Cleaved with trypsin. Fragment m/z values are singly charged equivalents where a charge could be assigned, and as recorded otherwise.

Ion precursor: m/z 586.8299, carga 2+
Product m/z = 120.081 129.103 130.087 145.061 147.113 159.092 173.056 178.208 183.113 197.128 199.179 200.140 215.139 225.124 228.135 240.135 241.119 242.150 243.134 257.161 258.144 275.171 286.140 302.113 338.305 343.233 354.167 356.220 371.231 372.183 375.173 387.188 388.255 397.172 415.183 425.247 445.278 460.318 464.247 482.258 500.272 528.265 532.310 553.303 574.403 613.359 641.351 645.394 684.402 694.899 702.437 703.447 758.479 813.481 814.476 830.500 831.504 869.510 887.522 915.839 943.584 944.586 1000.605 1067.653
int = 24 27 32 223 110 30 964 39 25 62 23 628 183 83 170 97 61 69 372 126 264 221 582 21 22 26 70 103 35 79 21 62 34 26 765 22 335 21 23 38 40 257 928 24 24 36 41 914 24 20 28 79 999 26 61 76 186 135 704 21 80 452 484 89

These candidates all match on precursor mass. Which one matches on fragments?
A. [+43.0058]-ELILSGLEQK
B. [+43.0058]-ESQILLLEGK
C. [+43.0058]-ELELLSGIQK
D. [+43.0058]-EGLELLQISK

Answer C: [+43.0058]-ELELLSGIQK. The b and y ions that match come to 6 for A, 3 for B, 14 for C and 5 for D.

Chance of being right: 0.90
Fragment annotation:
758.479 → y(7)
173.056 → b(1)
532.310 → y(5)
645.394 → y(6)
415.183 → b(3)
887.522 → y(8)
286.140 → b(2)
1000.605 → y(9)
243.134 → internal-LE
445.278 → y(4)
258.144 → a(2)
528.265 → b(4)
145.061 → a(1)
275.171 → y(2)
215.139 → internal-LE-CO
869.510 → y(8)-H2O
257.161 → y(2)-H2O
147.113 → y(1)
356.220 → internal-LEL
225.124 → internal-LE-H2O
242.150 → internal-IQ
387.188 → a(3)
641.351 → b(5)
500.272 → a(4)
613.359 → a(5)
371.231 → y(3)-NH3
388.255 → y(3)
130.087 → y(1)-NH3
129.103 → y(1)-H2O
397.172 → b(3)-H2O